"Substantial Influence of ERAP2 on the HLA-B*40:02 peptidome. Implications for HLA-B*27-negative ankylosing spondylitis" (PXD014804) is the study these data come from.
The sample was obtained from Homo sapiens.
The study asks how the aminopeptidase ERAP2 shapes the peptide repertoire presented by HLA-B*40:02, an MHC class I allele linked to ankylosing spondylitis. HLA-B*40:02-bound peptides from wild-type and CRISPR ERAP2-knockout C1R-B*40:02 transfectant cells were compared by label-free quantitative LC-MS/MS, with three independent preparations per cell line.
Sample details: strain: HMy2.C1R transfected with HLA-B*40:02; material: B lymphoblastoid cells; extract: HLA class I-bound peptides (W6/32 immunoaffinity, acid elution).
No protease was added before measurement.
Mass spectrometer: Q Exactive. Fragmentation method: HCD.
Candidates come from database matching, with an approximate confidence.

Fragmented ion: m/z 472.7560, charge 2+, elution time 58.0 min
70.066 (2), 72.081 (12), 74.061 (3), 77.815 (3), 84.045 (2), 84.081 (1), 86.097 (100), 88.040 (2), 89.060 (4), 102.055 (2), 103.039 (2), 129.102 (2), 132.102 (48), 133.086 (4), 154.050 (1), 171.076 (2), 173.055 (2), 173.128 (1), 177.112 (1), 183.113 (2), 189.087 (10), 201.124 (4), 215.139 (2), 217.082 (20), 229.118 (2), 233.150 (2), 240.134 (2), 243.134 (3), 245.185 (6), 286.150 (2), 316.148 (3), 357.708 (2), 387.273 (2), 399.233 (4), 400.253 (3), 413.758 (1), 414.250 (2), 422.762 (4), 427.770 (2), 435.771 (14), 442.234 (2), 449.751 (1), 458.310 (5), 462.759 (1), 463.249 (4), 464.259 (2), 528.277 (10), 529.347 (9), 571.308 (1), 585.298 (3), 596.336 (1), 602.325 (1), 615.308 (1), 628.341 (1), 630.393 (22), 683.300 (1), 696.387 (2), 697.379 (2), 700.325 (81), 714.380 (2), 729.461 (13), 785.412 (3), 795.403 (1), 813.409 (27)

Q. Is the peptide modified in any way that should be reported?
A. Modifications to report: none.

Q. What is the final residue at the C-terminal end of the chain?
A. The residue is leucine or isoleucine (L/I).

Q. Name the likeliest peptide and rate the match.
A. REIEGDLL (prob. 99%)

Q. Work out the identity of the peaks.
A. 84.045 [E-H2O immonium], 86.097 [L/I immonium], 88.040 [D immonium], 102.055 [E immonium], 132.102 [y1], 173.055 [int GD], 201.124 [int DL-CO], 215.139 [int EI-CO], 229.118 [int DL], 243.134 [int EI], 245.185 [y2], 286.150 [b2], 399.233 [b3], 528.277 [b4], 585.298 [b5], 683.300 [b6-NH3], 700.325 [b6], 785.412 [a7], 795.403 [b7-H2O], 813.409 [b7]
Probable second peptide in the scan: SEVTAALRV, charge 2, m/z 473.27; its peaks: 217.082 [b2], 316.148 [b3], 387.273 [y3], 458.310 [y4], 529.347 [y5], 630.393 [y6], 729.461 [y7]